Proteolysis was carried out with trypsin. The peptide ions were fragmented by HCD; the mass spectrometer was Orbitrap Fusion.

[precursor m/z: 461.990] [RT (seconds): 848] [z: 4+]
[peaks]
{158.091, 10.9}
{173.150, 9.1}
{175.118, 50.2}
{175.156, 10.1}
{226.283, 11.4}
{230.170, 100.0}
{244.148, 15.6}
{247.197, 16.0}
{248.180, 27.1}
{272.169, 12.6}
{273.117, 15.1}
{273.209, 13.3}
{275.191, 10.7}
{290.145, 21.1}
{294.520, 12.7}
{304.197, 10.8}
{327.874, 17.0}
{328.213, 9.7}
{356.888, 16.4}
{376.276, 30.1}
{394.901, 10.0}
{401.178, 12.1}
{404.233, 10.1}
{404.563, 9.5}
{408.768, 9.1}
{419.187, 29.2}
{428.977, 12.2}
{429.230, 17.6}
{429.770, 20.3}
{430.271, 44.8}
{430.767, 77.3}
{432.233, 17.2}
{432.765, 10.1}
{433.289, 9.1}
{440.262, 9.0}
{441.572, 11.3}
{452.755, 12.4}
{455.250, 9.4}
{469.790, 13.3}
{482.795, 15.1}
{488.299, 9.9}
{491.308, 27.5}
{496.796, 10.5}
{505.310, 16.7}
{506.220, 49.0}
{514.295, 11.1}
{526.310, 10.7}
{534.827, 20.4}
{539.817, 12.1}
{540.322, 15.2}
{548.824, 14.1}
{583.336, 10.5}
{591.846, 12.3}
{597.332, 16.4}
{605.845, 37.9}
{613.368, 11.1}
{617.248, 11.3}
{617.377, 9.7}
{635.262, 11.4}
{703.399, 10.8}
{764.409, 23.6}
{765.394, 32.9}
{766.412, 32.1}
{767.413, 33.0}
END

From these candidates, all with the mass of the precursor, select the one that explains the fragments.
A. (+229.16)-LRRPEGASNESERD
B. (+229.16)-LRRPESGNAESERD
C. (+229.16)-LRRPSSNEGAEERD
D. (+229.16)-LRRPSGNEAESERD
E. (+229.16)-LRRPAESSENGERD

Option A.

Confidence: 99%
Annotated peaks:
y2	290.145
y3	419.187
y4	506.220
y5	635.262
b5+++	294.520
b6++	469.790
b7++	505.310
b8++	548.824
b9++	605.845
b9+++	404.233
y2-NH3	273.117
y3-H2O	401.178
y5-H2O	617.248
b5-NH3++	432.765
b7-NH3++	496.796
b8-H2O++	539.817
b9-NH3++	597.332
whole tag	230.170
b8-H2O++ isotope	540.322